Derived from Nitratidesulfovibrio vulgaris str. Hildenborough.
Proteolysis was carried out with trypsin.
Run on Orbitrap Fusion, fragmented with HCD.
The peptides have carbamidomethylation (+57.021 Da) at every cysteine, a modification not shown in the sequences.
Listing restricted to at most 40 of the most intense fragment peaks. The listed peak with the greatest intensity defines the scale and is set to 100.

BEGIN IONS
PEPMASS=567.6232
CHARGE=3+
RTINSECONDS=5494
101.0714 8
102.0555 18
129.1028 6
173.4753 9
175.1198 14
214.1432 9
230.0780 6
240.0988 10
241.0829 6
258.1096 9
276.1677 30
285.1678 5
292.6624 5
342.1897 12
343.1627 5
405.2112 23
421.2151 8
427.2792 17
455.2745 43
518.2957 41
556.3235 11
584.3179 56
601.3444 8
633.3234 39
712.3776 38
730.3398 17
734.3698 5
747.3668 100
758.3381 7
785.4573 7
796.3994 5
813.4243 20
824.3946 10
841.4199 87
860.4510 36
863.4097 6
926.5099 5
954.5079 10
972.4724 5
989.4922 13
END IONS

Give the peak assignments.
Imm-Q = 101.0714; Imm-E = 102.0555; y1 = 175.1198; int(ND) = 230.0780; int(EQ-H2O) = 240.0988; int(EQ) = 258.1096; y2 = 276.1677; b2 = 285.1678; b5++ = 292.6624; b3 = 342.1897; int(LND) = 343.1627; y3 = 405.2112; b7++ = 421.2151; a4 = 427.2792; b4 = 455.2745; y4 = 518.2957; a5 = 556.3235; b5 = 584.3179; y5 = 633.3234; b6 = 712.3776; y6-NH3 = 730.3398; y6 = 747.3668; a7 = 813.4243; b7-NH3 = 824.3946; b7 = 841.4199; y7 = 860.4510; a8 = 926.5099; b8 = 954.5079; y8-NH3 = 972.4724; y8 = 989.4922

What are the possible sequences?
{"RQGIEQELNDLETR": "99%"}

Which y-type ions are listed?
y1, y2, y3, y4, y5, y6, y7 and y8.

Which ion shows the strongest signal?
The ion y6 accounts for m/z 747.3668: the last 6 residues (NDLETR), charge 1+.

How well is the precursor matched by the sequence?
-0.7 ppm, based on a calculated m/z of 567.6236.